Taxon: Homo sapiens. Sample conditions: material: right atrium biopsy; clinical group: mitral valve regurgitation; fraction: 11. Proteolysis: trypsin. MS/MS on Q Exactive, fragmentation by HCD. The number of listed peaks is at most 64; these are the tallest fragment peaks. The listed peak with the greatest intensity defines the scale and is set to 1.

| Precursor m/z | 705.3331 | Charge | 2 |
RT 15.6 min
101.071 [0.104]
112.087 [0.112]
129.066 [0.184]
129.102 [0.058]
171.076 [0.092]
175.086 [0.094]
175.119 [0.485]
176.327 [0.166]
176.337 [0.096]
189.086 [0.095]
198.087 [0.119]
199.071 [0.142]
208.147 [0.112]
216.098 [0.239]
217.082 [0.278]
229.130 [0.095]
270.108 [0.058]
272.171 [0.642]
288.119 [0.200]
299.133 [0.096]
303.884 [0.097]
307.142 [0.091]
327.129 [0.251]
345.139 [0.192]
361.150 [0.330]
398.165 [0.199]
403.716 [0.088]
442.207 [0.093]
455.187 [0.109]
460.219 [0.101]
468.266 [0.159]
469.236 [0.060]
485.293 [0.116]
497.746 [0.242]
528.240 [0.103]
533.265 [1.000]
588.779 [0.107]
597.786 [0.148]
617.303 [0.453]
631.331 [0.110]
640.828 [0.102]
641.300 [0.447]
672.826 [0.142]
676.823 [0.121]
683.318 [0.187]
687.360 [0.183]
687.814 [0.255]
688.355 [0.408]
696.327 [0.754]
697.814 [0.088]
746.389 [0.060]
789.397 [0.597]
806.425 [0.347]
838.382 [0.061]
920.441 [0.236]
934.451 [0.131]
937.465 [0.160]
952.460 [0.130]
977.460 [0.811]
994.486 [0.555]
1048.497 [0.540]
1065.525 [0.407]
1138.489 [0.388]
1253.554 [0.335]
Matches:
#1 GASQ(deam)AGMTGYGRPR	high, 99%
Mods: deamidation on Q4; Calculated mass: 1408.6517 Da; Precursor mass error: -0.1 ppm; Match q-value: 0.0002; Protein match: Transgelin (TAGLN, Q01995); Location: 184-197
Marked peaks:
101.071 [0.104] "a2"
112.087 [0.112] "imm. R-NH3"
129.066 [0.184] "b2"
129.102 [0.058] "?"
171.076 [0.092] "?"
175.086 [0.094] "?"
175.119 [0.485] "y1"
176.327 [0.166] "?"
176.337 [0.096] "?"
189.086 [0.095] "internal SQ(deam)-CO"
198.087 [0.119] "b3-H2O"
199.071 [0.142] "internal SQ(deam)-H2O"
208.147 [0.112] "?"
216.098 [0.239] "b3"
217.082 [0.278] "internal SQ(deam)"
229.130 [0.095] "?"
270.108 [0.058] "internal ASQ(deam)-H2O"
272.171 [0.642] "y2"
288.119 [0.200] "internal ASQ(deam)"
299.133 [0.096] "?"
303.884 [0.097] "?"
307.142 [0.091] "?"
327.129 [0.251] "b4-H2O"
345.139 [0.192] "b4"
361.150 [0.330] "internal AGMT"
398.165 [0.199] "b5-H2O"
403.716 [0.088] "y7++"
442.207 [0.093] "?"
455.187 [0.109] "b6-H2O"
460.219 [0.101] "?"
468.266 [0.159] "y4-NH3"
469.236 [0.060] "y8++"
485.293 [0.116] "y4"
497.746 [0.242] "y9++"
528.240 [0.103] "?"
533.265 [1.000] "y10++"
588.779 [0.107] "y11-H2O++"
597.786 [0.148] "y11++"
617.303 [0.453] "?"
631.331 [0.110] "y5-NH3"
640.828 [0.102] "?"
641.300 [0.447] "y12++"
672.826 [0.142] "?"
676.823 [0.121] "y13++"
683.318 [0.187] "?"
687.360 [0.183] "?"
687.814 [0.255] "?"
688.355 [0.408] "y6-NH3"
696.327 [0.754] "precursor-H2O++"
697.814 [0.088] "?"
746.389 [0.060] "?"
789.397 [0.597] "y7-NH3"
806.425 [0.347] "y7"
838.382 [0.061] "?"
920.441 [0.236] "y8-NH3"
934.451 [0.131] "?"
937.465 [0.160] "y8"
952.460 [0.130] "?"
977.460 [0.811] "y9-NH3"
994.486 [0.555] "y9"
1048.497 [0.540] "y10-NH3"
1065.525 [0.407] "y10"
1138.489 [0.388] "b12"
1253.554 [0.335] "?"